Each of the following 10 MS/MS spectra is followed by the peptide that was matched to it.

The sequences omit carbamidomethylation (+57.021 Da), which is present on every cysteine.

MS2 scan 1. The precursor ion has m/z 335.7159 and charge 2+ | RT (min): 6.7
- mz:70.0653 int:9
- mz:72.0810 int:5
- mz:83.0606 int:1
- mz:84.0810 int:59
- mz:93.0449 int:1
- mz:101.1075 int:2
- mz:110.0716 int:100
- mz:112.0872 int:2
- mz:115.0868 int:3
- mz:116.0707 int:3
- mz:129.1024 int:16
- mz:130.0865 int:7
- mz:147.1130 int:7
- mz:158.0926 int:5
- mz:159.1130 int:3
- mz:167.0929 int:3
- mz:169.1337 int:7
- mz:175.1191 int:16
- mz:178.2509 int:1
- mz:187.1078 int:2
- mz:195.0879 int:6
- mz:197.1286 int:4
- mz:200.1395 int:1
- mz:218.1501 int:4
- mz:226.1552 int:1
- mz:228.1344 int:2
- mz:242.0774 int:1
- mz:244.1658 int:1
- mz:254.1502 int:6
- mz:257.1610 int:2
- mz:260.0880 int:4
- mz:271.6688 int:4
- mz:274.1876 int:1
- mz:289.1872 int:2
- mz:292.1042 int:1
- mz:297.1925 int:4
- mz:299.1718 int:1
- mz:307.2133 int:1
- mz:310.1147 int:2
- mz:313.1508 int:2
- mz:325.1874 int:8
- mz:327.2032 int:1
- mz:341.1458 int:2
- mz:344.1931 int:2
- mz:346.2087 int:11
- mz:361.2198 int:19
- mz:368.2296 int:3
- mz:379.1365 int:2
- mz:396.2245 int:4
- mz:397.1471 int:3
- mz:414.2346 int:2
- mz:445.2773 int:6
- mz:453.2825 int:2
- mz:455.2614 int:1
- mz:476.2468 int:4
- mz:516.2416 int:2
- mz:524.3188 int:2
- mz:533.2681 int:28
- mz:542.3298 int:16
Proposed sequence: KPVGAAK (confidence 0.99)
Mods: none
Elemental formula: C30H55N9O8
Monoisotopic mass: 669.4174 Da
Backbone bonds with an ion: 6 of 6
Peak assignments: 147.1130 = y1, 218.1501 = y2, 289.1872 = y3, 346.2087 = y4, 445.2773 = y5, 542.3298 = y6, 271.6688 = y6++, 226.1552 = b2, 453.2825 = b5, 524.3188 = b6, 129.1024 = y1-H2O, 130.0865 = y1-NH3, 200.1395 = y2-H2O, 307.2133 = b3-H2O, 254.1502 = b6-NH3++, 101.1075 = a1, 327.2032 = precursor-NH3++, 228.1344 = VGA internal, 299.1718 = VGAA internal, 325.1874 = PVGA internal, 396.2245 = PVGAA internal, 70.0653 = P immonium, 72.0810 = V immonium, 84.0810 = K-NH3 immonium

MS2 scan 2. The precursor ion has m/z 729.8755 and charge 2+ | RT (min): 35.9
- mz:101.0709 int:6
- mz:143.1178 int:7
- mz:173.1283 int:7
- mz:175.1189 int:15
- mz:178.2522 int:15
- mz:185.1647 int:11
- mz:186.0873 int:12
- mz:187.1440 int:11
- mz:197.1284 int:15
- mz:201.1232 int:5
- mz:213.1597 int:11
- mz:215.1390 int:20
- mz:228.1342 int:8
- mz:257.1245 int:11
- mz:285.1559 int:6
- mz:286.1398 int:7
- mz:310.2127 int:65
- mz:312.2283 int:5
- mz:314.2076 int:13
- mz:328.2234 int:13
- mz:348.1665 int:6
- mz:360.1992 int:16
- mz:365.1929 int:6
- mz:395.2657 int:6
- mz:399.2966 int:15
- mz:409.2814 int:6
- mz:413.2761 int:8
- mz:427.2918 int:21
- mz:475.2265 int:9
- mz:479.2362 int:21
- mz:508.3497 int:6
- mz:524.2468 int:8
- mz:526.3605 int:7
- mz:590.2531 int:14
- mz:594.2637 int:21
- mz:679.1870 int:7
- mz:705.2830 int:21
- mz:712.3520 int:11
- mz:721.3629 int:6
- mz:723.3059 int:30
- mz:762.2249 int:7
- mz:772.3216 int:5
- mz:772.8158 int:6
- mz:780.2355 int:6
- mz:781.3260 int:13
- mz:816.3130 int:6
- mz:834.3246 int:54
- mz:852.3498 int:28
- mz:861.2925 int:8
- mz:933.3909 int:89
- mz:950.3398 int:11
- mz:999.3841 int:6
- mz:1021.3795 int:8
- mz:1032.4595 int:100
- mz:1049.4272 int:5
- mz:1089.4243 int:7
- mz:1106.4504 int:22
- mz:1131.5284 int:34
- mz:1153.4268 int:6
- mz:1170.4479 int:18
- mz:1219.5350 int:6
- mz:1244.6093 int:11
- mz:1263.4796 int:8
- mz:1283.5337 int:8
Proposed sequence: LTLVVVEDDDQGR (confidence 0.99)
Mods: none
Elemental formula: C61H103N17O24
Monoisotopic mass: 1457.7362 Da
Backbone bonds with an ion: 10 of 12
Peak assignments: 175.1189 = y1, 360.1992 = y3, 475.2265 = y4, 590.2531 = y5, 705.2830 = y6, 834.3246 = y7, 933.3909 = y8, 1032.4595 = y9, 1131.5284 = y10, 1244.6093 = y11, 215.1390 = b2, 328.2234 = b3, 427.2918 = b4, 526.3605 = b5, 816.3130 = y7-H2O, 197.1284 = b2-H2O, 310.2127 = b3-H2O, 409.2814 = b4-H2O, 508.3497 = b5-H2O, 187.1440 = a2, 399.2966 = a4, 721.3629 = precursor-NH3++, 185.1647 = LV-CO internal, 186.0873 = QG internal, 213.1597 = LV internal, 312.2283 = LVV internal, 314.2076 = TLV internal, 413.2761 = TLVV internal, 101.0709 = Q immonium

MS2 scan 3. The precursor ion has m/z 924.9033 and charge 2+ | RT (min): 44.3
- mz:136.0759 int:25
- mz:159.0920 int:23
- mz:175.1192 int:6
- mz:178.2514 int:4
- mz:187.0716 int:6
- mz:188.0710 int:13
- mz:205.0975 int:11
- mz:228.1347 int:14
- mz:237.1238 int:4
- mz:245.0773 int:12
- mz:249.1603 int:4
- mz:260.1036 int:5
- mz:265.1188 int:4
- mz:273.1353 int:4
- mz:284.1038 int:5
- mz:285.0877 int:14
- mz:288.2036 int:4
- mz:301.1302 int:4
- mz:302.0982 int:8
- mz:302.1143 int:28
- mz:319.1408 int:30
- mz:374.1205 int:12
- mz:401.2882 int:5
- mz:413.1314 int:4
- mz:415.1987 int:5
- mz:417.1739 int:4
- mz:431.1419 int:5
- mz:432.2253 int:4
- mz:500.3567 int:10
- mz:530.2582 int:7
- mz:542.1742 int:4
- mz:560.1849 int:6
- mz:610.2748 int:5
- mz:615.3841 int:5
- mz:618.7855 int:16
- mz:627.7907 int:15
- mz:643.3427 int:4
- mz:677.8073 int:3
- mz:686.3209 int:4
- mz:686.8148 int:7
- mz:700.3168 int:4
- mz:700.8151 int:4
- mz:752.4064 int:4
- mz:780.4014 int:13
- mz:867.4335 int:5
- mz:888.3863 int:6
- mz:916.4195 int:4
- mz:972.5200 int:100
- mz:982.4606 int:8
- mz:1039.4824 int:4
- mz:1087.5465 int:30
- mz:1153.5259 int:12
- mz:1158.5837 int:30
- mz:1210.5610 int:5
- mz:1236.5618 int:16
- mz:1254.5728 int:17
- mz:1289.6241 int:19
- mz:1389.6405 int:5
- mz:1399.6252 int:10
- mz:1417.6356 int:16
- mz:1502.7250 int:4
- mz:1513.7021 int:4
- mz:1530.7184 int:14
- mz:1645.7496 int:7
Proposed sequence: GEDEEMADPMEDVIIR (confidence 0.99)
Mods: none
Elemental formula: C75H121N19O31S2
Monoisotopic mass: 1847.7917 Da
Backbone bonds with an ion: 12 of 15
Peak assignments: 175.1192 = y1, 288.2036 = y2, 401.2882 = y3, 500.3567 = y4, 615.3841 = y5, 972.5200 = y8, 1087.5465 = y9, 1158.5837 = y10, 1289.6241 = y11, 187.0716 = b2, 302.0982 = b3, 431.1419 = b4, 560.1849 = b5, 413.1314 = b4-H2O, 542.1742 = b5-H2O, 374.1205 = EDE internal

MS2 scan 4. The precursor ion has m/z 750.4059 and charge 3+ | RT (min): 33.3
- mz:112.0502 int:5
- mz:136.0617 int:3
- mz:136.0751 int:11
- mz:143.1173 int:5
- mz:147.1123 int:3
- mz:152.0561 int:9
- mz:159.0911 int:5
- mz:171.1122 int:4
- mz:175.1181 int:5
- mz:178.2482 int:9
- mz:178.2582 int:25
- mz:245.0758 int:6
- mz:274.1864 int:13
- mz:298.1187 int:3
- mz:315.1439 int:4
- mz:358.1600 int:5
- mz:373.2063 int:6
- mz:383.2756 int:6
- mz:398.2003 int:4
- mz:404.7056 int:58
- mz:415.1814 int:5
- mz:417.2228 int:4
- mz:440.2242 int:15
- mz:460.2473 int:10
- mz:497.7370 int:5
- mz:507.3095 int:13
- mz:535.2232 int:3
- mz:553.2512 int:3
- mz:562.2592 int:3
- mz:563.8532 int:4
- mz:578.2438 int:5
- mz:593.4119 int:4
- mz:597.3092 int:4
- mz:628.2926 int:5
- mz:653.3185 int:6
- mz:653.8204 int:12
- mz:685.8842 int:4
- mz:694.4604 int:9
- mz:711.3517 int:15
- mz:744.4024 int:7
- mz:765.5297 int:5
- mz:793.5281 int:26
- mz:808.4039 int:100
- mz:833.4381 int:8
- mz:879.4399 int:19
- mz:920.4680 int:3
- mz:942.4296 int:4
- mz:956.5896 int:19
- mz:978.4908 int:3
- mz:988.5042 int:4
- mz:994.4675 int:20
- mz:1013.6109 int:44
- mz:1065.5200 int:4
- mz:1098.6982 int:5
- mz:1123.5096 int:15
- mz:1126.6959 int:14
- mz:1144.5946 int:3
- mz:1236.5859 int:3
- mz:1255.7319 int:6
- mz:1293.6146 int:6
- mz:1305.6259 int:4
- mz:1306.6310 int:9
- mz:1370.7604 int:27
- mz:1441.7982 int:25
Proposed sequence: IIRPLTVYGLEDAPGGHGEVR (confidence 0.99)
Mods: none
Elemental formula: C100H161N29O30
Monoisotopic mass: 2248.1964 Da
Backbone bonds with an ion: 15 of 20
Peak assignments: 175.1181 = y1, 274.1864 = y2, 460.2473 = y4, 597.3092 = y5, 711.3517 = y7, 808.4039 = y8, 404.7056 = y8++, 879.4399 = y9, 440.2242 = y9++, 994.4675 = y10, 497.7370 = y10++, 1123.5096 = y11, 562.2592 = y11++, 1236.5859 = y12, 1293.6146 = y13, 383.2756 = b3, 593.4119 = b5, 694.4604 = b6, 793.5281 = b7, 956.5896 = b8, 1013.6109 = b9, 507.3095 = b9++, 1126.6959 = b10, 563.8532 = b10++, 1255.7319 = b11, 1370.7604 = b12, 685.8842 = b12++, 1441.7982 = b13, 988.5042 = b19++, 553.2512 = y11-H2O++, 765.5297 = a7, 1098.6982 = a10, 744.4024 = precursor-H2O+++, 143.1173 = GL-CO internal, 171.1122 = GL internal, 245.0758 = ED internal, 358.1600 = LED internal, 415.1814 = GLED internal, 535.2232 = PGGHGE internal, 136.0751 = Y immonium

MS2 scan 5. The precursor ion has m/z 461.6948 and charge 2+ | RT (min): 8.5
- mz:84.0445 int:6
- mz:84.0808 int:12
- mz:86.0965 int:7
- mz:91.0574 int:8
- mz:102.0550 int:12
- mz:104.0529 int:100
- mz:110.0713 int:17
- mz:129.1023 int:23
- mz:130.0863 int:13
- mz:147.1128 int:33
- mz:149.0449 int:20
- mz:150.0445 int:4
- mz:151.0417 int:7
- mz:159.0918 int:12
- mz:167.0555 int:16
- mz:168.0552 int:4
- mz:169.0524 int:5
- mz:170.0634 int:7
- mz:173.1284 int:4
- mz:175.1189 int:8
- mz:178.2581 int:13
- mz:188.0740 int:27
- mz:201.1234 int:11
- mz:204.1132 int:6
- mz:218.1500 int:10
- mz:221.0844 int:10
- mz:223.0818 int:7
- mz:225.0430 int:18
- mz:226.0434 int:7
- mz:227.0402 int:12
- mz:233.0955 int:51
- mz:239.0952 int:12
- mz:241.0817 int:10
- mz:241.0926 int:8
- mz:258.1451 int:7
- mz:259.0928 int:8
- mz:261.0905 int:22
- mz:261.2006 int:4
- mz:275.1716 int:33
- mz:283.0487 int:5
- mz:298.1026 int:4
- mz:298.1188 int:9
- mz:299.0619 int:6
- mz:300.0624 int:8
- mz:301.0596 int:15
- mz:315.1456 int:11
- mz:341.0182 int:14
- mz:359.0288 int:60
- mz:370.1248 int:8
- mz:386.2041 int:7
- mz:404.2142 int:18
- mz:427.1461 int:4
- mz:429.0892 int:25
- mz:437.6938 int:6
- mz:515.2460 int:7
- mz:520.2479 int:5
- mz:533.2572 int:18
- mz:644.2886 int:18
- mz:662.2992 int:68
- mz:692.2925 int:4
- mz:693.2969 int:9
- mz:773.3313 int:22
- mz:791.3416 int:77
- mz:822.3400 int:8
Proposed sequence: MEEEEGAK (confidence 0.99)
Mods: none
Elemental formula: C36H59N9O17S
Monoisotopic mass: 921.3750 Da
Backbone bonds with an ion: 7 of 7
Peak assignments: 147.1128 = y1, 218.1500 = y2, 275.1716 = y3, 404.2142 = y4, 533.2572 = y5, 662.2992 = y6, 791.3416 = y7, 261.0905 = b2, 129.1023 = y1-H2O, 130.0863 = y1-NH3, 201.1234 = y2-NH3, 258.1451 = y3-NH3, 386.2041 = y4-H2O, 515.2460 = y5-H2O, 644.2886 = y6-H2O, 773.3313 = y7-H2O, 233.0955 = a2, 241.0817 = EE-H2O internal, 259.0928 = EE internal, 84.0445 = E-H2O immonium, 84.0808 = K-NH3 immonium, 102.0550 = E immonium, 104.0529 = M immonium

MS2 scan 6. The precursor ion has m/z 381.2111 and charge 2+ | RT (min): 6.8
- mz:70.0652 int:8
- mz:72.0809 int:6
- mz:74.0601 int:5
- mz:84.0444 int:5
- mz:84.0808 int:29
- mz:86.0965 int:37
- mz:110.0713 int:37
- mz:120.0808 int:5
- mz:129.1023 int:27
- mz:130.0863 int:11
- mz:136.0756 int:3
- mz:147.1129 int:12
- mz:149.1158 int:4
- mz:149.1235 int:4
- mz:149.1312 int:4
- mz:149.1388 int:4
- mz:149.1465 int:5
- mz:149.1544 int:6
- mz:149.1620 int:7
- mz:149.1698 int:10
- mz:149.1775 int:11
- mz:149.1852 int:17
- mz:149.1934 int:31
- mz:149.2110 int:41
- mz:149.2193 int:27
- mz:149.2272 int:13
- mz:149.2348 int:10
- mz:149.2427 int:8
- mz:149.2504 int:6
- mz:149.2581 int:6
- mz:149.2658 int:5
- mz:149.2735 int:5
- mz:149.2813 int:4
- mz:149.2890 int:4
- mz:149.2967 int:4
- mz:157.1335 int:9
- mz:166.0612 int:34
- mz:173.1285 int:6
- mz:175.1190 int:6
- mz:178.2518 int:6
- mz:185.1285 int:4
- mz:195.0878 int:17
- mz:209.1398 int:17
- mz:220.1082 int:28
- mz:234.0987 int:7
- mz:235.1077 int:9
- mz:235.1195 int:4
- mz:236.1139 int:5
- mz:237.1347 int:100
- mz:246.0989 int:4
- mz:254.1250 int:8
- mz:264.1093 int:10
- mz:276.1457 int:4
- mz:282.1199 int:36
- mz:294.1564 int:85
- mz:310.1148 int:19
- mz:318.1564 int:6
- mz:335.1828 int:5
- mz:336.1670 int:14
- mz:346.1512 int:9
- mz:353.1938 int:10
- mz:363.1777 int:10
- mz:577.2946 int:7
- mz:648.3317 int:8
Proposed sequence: LAANTGSK (confidence 0.90)
Mods: none
Elemental formula: C31H56N10O12
Monoisotopic mass: 760.4079 Da
Backbone bonds with an ion: 3 of 7
Peak assignments: 147.1129 = y1, 577.2946 = y6, 648.3317 = y7, 185.1285 = b2, 129.1023 = y1-H2O, 130.0863 = y1-NH3, 157.1335 = a2, 74.0601 = T immonium, 84.0808 = K-NH3 immonium, 86.0965 = L/I immonium

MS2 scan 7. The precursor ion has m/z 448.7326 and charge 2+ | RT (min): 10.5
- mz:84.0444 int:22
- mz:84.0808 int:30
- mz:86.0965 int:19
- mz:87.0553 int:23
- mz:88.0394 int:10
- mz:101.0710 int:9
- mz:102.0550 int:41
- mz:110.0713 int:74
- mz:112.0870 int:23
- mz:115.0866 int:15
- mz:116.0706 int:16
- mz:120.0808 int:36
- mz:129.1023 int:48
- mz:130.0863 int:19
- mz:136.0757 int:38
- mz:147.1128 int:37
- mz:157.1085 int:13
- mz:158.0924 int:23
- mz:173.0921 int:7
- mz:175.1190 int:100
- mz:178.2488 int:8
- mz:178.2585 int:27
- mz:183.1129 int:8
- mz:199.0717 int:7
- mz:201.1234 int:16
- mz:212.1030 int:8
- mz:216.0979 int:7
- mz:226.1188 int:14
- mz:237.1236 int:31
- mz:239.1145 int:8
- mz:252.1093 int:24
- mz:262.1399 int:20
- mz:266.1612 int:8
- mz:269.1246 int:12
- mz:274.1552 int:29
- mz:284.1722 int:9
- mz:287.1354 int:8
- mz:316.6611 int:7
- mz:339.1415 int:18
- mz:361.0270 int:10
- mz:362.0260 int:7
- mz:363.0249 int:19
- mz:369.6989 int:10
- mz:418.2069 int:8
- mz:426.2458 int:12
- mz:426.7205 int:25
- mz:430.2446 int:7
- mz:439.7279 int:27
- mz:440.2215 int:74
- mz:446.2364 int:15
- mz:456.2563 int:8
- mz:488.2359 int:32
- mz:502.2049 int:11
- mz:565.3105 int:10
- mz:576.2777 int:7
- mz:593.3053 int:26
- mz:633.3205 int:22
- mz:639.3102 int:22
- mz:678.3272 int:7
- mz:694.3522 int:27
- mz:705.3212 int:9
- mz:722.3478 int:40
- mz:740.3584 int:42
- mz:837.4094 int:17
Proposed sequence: RTSTFER (confidence 0.99)
Mods: none
Elemental formula: C37H61N13O13
Monoisotopic mass: 895.4512 Da
Backbone bonds with an ion: 5 of 6
Peak assignments: 175.1190 = y1, 639.3102 = y5, 740.3584 = y6, 446.2364 = b4, 593.3053 = b5, 722.3478 = b6, 157.1085 = y1-H2O, 158.0924 = y1-NH3, 287.1354 = y2-NH3, 576.2777 = b5-NH3, 705.3212 = b6-NH3, 565.3105 = a5, 694.3522 = a6, 439.7279 = precursor-H2O++, 440.2215 = precursor-NH3++, 84.0444 = E-H2O immonium, 102.0550 = E immonium, 112.0870 = R-NH3 immonium, 120.0808 = F immonium

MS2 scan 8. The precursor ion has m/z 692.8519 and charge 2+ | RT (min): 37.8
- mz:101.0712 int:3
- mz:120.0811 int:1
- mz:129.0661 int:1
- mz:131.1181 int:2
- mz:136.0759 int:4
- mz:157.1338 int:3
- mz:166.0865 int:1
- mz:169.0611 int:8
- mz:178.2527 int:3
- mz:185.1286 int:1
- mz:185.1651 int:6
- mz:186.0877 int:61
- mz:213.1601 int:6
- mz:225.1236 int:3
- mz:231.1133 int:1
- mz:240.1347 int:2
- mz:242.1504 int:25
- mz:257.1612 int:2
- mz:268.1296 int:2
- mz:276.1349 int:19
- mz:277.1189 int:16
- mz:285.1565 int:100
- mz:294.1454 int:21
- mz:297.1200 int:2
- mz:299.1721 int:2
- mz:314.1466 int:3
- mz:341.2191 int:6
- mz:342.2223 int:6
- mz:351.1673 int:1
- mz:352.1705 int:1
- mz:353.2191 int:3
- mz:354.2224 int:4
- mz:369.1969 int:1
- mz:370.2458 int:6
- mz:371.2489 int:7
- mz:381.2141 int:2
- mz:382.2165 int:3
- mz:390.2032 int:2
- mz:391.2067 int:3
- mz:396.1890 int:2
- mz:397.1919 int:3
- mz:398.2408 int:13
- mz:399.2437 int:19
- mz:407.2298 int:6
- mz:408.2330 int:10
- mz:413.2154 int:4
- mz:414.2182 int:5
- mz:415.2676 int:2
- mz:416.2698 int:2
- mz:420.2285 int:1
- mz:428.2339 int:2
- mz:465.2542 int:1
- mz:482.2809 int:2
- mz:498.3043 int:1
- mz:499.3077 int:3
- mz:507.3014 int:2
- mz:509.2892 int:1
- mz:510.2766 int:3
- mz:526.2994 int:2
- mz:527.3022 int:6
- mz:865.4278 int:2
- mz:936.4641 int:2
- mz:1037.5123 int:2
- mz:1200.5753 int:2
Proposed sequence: AIYTAMNTVLCK (confidence 0.90)
Mods: only the fixed ones
Elemental formula: C60H101N15O18S2
Monoisotopic mass: 1383.6890 Da
Backbone bonds with an ion: 5 of 11
Peak assignments: 420.2285 = y3, 865.4278 = y7, 936.4641 = y8, 1037.5123 = y9, 1200.5753 = y10, 185.1286 = b2, 157.1338 = a2, 136.0759 = Y immonium

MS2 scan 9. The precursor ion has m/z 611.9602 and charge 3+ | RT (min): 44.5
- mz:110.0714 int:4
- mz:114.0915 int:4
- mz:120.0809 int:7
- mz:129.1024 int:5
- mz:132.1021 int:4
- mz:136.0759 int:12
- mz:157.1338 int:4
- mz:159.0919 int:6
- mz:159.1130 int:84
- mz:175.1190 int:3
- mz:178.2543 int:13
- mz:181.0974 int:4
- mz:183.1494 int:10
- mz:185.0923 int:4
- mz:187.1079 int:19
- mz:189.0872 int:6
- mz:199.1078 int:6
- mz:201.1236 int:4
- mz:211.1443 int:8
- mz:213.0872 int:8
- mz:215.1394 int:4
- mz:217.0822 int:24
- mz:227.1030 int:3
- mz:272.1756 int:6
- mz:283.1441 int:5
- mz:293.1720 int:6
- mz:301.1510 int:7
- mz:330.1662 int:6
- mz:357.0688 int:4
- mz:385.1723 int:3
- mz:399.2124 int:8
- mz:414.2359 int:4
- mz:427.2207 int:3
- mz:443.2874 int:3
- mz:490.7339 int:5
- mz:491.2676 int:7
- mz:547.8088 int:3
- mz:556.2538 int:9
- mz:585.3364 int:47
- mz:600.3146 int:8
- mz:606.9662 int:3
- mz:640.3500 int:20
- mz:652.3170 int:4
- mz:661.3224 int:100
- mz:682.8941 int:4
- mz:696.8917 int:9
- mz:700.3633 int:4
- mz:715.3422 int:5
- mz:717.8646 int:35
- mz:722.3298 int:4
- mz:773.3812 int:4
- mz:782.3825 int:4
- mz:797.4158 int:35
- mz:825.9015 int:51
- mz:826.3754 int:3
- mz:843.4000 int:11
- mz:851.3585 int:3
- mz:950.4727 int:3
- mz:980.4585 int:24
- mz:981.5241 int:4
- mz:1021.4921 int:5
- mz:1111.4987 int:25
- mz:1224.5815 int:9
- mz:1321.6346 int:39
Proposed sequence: WISDYADSVPDPEALR (confidence 0.90)
Mods: none
Elemental formula: C82H120N20O28
Monoisotopic mass: 1832.8581 Da
Backbone bonds with an ion: 5 of 15
Peak assignments: 175.1190 = y1, 585.3364 = y5, 293.1720 = y5++, 700.3633 = y6, 797.4158 = y7, 399.2124 = y7++, 851.3585 = b7, 272.1756 = a2, 136.0759 = Y immonium, 159.0919 = W immonium

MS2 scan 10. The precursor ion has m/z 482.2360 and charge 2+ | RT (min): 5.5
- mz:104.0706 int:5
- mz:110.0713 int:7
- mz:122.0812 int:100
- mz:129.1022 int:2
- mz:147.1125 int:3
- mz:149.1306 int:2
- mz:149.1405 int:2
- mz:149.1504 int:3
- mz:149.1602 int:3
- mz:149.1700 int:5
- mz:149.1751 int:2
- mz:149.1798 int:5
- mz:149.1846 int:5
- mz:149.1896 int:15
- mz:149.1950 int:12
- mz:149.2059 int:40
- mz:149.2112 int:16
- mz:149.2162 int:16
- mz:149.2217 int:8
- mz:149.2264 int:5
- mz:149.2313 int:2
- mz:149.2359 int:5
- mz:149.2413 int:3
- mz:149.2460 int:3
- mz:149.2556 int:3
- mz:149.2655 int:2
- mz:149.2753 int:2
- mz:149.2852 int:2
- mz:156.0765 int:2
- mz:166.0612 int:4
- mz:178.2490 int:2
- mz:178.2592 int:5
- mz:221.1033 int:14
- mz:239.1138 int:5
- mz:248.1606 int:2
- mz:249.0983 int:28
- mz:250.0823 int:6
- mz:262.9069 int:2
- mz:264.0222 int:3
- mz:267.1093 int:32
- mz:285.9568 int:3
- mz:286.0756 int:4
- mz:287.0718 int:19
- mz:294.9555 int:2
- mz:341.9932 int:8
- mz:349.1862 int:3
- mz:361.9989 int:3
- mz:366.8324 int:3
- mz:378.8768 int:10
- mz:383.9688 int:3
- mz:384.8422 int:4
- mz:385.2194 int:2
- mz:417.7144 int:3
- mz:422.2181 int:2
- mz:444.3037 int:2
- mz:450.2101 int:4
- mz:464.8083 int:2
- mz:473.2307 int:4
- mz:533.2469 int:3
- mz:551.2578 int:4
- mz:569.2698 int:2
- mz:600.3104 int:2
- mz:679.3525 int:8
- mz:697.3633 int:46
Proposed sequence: EHPGGTHTK (confidence 0.99)
Mods: none
Elemental formula: C40H62N14O14
Monoisotopic mass: 962.4570 Da
Backbone bonds with an ion: 6 of 8
Peak assignments: 147.1125 = y1, 248.1606 = y2, 385.2194 = y3, 600.3104 = y6, 697.3633 = y7, 349.1862 = y7++, 417.7144 = y8++, 267.1093 = b2, 129.1022 = y1-H2O, 679.3525 = y7-H2O, 249.0983 = b2-H2O, 239.1138 = a2, 473.2307 = precursor-H2O++, 450.2101 = PGGTH internal, 551.2578 = PGGTHT internal, 110.0713 = H immonium

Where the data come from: The sample was obtained from Homo sapiens. Conditions of this sample: material: cell lysate affinity pull-down; extract: anti-HA pull-down. Protease used: trypsin. Precursors were fragmented using HCD; instrument: Orbitrap Fusion Lumos.